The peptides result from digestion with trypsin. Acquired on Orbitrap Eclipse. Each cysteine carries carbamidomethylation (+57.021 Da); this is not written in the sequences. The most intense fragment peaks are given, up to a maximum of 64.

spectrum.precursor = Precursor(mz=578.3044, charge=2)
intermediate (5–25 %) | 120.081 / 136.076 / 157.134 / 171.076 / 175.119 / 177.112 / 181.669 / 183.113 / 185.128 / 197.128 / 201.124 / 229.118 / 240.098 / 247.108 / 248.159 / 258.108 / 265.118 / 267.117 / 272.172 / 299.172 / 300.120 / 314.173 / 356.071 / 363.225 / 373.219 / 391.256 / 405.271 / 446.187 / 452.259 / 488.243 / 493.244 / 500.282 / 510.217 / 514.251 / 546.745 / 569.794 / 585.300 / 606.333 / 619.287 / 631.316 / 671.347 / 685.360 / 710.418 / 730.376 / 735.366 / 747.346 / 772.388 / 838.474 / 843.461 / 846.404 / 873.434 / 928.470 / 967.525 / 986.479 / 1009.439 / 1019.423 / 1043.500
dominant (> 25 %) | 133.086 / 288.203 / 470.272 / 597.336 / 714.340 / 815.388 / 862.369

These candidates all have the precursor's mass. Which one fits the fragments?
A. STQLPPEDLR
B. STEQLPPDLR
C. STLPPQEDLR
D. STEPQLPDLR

Answer B: STEQLPPDLR.

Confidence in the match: 99%
Peak assignments: y1 175.119, y2 288.203, y4 500.282, y5 597.336, y5++ 299.172, y6 710.418, y7 838.474, y8 967.525, b4 446.187, b2-H2O 171.076, b3-H2O 300.120, b7-H2O 735.366, precursor-NH3++ 569.794
Likely co-fragmented peptide: LDITEDPTPR, 2+, precursor 578.80. Ions: b2 229.118, y2 272.172, y3 373.219, y4 470.272, y5 585.300, y6 714.340, y7 815.388, y8 928.470, y9 1043.500